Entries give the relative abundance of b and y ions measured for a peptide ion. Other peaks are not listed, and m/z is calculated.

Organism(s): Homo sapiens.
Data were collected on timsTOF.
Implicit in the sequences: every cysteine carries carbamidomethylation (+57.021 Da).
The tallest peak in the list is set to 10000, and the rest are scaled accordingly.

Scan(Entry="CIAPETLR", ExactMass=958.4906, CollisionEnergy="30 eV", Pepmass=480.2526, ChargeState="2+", masses=[274.122,288.203,345.159,389.251,518.293,615.346,686.383,799.467], heights=[2380,1122,2551,3333,5239,5884,10000,4219], ann=["b2","y2","b3","y3","y4","y5","y6","y7"])

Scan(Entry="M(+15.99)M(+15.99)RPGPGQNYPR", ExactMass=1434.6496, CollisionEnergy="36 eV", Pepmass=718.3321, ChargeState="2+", masses=[548.232,605.253,677.337,702.306,734.358,759.328,831.411,888.432], heights=[10000,3008,5039,4065,6748,6421,5610,4878], ann=["b4","b5","y5","b6","y6","b7","y7","y8"])

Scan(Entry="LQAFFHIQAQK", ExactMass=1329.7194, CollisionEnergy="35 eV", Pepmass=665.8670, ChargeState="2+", masses=[242.150,313.187,346.208,460.255,474.267,587.351,607.324,724.410,744.383,857.467,871.478,985.525,1018.547,1056.562,1089.584,1184.621], heights=[2444,10000,2852,3574,6382,4253,2399,9458,4480,2805,4841,407,2942,2217,9727,1086], ann=["b2","b3","y3","b4","y4","y5","b5","y6","b6","b7","y7","b8","y8","b9","y9","b10"])

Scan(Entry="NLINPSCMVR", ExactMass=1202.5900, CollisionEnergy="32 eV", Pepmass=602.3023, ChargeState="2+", masses=[228.134,455.261,565.258,639.346,652.291,749.343,863.386,976.470], heights=[2871,2964,3379,2546,3518,6387,10000,5137], ann=["b2","b4","y4","b6","y5","y6","y7","y8"])

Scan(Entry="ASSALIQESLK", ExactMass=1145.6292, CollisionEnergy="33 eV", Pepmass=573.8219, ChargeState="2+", masses=[246.108,347.229,476.271,604.330,717.414,830.498,901.535,988.567,1075.599], heights=[6162,7095,8374,7905,9653,6626,1047,7441,10000], ann=["b3","y3","y4","y5","y6","y7","y8","y9","y10"])